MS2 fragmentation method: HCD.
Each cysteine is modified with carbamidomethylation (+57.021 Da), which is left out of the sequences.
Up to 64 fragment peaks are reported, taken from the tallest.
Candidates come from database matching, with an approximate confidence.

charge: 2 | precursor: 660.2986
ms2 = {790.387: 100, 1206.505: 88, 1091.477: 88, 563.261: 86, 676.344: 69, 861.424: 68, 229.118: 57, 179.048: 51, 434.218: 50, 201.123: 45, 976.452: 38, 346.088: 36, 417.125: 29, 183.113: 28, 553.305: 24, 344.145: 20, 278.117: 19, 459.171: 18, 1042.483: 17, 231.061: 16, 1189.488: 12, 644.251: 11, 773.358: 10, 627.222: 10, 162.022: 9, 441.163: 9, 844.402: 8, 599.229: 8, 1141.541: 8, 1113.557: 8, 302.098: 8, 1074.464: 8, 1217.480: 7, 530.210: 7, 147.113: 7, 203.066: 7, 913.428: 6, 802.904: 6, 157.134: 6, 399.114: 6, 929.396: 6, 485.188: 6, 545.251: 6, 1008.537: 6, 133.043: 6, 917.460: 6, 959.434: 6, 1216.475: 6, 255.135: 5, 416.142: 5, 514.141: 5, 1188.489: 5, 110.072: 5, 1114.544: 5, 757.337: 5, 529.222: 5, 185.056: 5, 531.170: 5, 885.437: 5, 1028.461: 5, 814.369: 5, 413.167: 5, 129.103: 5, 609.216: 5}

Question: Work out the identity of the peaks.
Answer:
ion	m/z
imm(C(cam))	133.043
y(1)	179.048
a(2)	201.123
DD-CO internal	203.066
b(2)	229.118
DD internal	231.061
y(2)	278.117
DDA internal	302.098
b(3)	344.145
DDD internal	346.088
DDAN internal	416.142
DDDA internal	417.125
y(3)	434.218
b(4)-H2O	441.163
b(4)	459.171
b(5)	530.210
y(4)-H2O	545.251
y(4)	563.261
b(6)-NH3	627.222
b(6)	644.251
y(5)	676.344
b(7)	757.337
y(6)-NH3	773.358
y(6)	790.387
y(7)-NH3	844.402
y(7)	861.424
y(8)	976.452
b(9)	1042.483
y(9)	1091.477
a(10)	1113.557
b(10)	1141.541
y(10)-H2O	1188.489
y(10)-NH3	1189.488
y(10)	1206.505

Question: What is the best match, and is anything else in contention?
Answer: IDDDANLERVC
Match confidence: 0.99

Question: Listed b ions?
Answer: b2, b3, b4, b5, b6, b7, b9 and b10.

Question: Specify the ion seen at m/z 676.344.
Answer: Ion y(5) is the peak at m/z 676.344: the last 5 residues (LERVC), charge 1+.

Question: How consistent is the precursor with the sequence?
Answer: The theoretical value, m/z 660.2984, yields a relative error of +0.2 ppm.

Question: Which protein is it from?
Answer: All-trans-retinol dehydrogenase [NAD(+)] ADH4 (ADH4, P08319), residues 166 to 176.